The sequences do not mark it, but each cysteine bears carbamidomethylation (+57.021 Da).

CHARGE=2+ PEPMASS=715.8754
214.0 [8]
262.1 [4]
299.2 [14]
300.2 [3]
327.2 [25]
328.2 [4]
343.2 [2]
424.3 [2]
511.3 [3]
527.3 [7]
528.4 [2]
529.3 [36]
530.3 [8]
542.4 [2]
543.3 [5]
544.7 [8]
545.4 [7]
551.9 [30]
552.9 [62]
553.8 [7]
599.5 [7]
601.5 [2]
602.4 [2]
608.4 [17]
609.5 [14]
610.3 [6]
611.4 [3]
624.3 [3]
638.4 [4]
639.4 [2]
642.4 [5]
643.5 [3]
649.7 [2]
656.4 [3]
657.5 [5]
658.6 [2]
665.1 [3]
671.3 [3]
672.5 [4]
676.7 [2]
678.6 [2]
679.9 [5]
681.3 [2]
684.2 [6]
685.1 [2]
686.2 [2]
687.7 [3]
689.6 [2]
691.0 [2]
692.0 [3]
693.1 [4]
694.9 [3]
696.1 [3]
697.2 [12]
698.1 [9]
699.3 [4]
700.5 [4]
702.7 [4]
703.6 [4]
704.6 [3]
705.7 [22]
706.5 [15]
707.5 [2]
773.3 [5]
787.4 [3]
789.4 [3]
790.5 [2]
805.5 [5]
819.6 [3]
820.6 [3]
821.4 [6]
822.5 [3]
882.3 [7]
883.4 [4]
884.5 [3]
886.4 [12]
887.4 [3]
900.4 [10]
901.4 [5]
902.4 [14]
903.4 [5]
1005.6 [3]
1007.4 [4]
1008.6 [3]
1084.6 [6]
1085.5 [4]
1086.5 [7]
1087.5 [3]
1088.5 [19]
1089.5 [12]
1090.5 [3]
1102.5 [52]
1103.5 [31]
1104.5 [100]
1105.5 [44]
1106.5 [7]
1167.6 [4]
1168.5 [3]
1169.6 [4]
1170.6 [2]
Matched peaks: 214.0 b3; 262.1 y2; 299.2 a4; 327.2 b4; 343.2 y3-H2O; 529.3 y5; 530.3 y5 isotope; 552.9 y10 2+; 624.3 y6-H2O; 642.4 y6; 787.4 y7-H2O; 789.4 b8; 790.5 b8 isotope; 902.4 b9; 903.4 b9 isotope; 1086.5 y10-H2O; 1104.5 y10; 1105.5 y10 isotope; 1169.6 b12; 1170.6 b12 isotope
Best match: GGVIP[Oxidation]GEYIPAVDK (moderate)

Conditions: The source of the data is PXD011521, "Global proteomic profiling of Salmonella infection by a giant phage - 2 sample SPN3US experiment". Cells pelleted and boiled in SDS buffer; SDS-PAGE with six gel slices per lane; TCEP reduction, iodoacetamide alkylation, trypsin digestion; label-free HPLC-ESI-MS/MS on an LTQ Orbitrap Velos Pro. The digesting enzyme was trypsin. Acquisition instrument: LTQ Orbitrap Velos. MS2 resolution: low (0.5 m/z tolerance).